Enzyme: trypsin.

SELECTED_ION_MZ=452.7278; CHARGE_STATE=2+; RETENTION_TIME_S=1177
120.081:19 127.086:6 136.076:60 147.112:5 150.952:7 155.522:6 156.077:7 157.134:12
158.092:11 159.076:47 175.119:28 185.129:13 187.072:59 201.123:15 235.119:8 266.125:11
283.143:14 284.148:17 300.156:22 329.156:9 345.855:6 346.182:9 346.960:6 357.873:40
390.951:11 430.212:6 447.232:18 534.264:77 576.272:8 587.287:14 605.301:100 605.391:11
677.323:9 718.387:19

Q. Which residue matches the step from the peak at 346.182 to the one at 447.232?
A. For a gap of 101.050, the match is threonine (T), with residue mass 101.048.

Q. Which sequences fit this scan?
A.
#1 DALASTGNR	near certain

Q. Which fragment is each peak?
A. 605.301 y6, 534.264 y5, 187.072 b2, 159.076 a2, 175.119 y1, 300.156 b3, 718.387 y7, 447.232 y4, 587.287 y6-H2O, 185.129 internal-AL, 157.134 internal-AL-CO, 158.092 y1-NH3, 346.182 y3, 329.156 y3-NH3

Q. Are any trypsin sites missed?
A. Missed sites: 0.

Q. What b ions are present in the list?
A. b2 and b3.

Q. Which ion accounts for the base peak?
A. At m/z 605.301: y6, corresponding to the last 6 residues (ASTGNR), charge 1+.

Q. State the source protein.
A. Uncharacterized protein (PTSG_10028, F2UPA7, Salpingoeca rosetta), residues 1777 to 1785.